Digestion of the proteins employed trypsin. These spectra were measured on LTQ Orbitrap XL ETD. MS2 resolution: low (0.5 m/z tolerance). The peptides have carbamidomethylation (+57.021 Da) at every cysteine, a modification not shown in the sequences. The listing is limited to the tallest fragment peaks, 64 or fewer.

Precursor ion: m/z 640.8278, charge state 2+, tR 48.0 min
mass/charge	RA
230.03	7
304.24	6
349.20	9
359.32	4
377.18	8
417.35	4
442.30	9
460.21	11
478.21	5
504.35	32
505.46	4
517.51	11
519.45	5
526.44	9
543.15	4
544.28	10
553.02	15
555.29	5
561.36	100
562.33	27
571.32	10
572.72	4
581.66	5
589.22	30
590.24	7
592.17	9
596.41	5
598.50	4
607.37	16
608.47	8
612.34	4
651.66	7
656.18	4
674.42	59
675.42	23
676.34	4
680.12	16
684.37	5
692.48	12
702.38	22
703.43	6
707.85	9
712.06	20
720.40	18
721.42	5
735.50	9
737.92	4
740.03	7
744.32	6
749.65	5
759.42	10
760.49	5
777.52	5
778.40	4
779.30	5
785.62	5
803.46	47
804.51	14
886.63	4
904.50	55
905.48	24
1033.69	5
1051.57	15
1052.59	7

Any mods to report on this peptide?
No, nothing to report.

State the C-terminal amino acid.
Arginine [R].

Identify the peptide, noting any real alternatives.
TGAFTEIGSIER - 0.99

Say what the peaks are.
230.03 is b3 | 304.24 is y2 | 349.20 is a4 | 359.32 is b4-H2O | 377.18 is b4 | 417.35 is y3 | 460.21 is b5-H2O | 478.21 is b5 | 504.35 is y4 | 505.46 is y4 isotope | 517.51 is y9-H2O 2+ | 526.44 is y9 2+ | 544.28 is y5-NH3 | 553.02 is y10-H2O 2+ | 561.36 is y5 | 562.33 is y5 isotope | 589.22 is b6-H2O | 590.24 is b6-H2O isotope | 607.37 is b6 | 608.47 is b6 isotope | 674.42 is y6 | 675.42 is y6 isotope | 702.38 is b7-H2O | 703.43 is b7-H2O isotope | 720.40 is b7 | 721.42 is b7 isotope | 759.42 is b8-H2O | 760.49 is b8-H2O isotope | 777.52 is b8 | 803.46 is y7 | 804.51 is y7 isotope | 904.50 is y8 | 905.48 is y8 isotope | 1051.57 is y9 | 1052.59 is y9 isotope

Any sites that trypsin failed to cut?
None.

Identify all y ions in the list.
y2, y3, y4, y5, y6, y7, y8 and y9.